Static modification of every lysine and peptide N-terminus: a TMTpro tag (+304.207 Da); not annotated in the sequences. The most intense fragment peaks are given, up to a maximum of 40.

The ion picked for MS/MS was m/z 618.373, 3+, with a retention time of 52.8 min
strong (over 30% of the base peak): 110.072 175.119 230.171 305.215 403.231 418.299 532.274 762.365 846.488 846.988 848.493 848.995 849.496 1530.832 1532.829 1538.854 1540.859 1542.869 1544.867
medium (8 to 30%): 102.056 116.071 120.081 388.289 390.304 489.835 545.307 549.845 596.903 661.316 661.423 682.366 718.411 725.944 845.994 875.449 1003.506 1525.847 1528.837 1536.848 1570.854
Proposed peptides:
  IKQITEEVER | near certain
Formula: C69[13C]14H143N17[15N]4O25
Theoretical neutral mass: 1852.0915 Da
Share of listed intensity explained: 34%
Species: Mus musculus
Neutral mass: 1852.097 Da
Ions assigned: Imm-E (102.06); y1 (175.12); whole tag (305.22); a1 (390.30); y3 (403.23); b1 (418.30); b3^2 (489.84); y4 (532.27); b5^2 (596.90); y5 (661.32); b6^2 (661.42); y9^2 (718.41); b7^2 (725.94); y6 (762.37); y7 (875.45); y8 (1003.51)

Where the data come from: Organism: Mus musculus. Recorded for this sample: material: heart tissue; fraction: 40. The peptides come from proteins digested with trypsin. Fragmentation was carried out by HCD, with Q Exactive HF as the instrument.